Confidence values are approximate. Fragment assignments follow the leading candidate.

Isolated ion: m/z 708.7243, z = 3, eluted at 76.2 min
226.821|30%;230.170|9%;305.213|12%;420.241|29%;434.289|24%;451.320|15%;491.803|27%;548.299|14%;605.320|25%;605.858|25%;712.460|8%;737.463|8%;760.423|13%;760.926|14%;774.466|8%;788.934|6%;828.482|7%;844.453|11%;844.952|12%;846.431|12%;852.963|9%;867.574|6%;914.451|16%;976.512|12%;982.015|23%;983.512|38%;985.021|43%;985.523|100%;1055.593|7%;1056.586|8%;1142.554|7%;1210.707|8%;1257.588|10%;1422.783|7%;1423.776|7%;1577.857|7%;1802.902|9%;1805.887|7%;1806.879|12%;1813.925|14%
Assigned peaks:
451.320	y1
867.574	y4
434.289	y4++
491.803	y5++
1210.707	y7
605.858	y7++
1422.783	y9
760.423	y10++
788.934	y11++
852.963	y12++
420.241	b1
548.299	b2
605.320	b3
914.451	b6
1142.554	b8
1257.588	b9
737.463	y3-NH3
844.453	y12-NH3++
305.213	whole tag
760.926	y10++ M+1
844.952	y12-NH3++ M+1
1423.776	y9 M+1
Peptide call: (tmtpro)-DQGPPDLDDIFRK(tmtpro)
Match confidence: very high
PTMs: a TMTpro tag on the N-terminus and a TMTpro tag on K13 | Molecular formula: C82[13C]14H152N20[15N]4O29 | Observed mass: 2123.151 Da | Order not fixed by the main ion series: P5-D6, L7-D8, I10-R12

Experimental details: Digested with trypsin. Analysis was carried out on Orbitrap Fusion Lumos.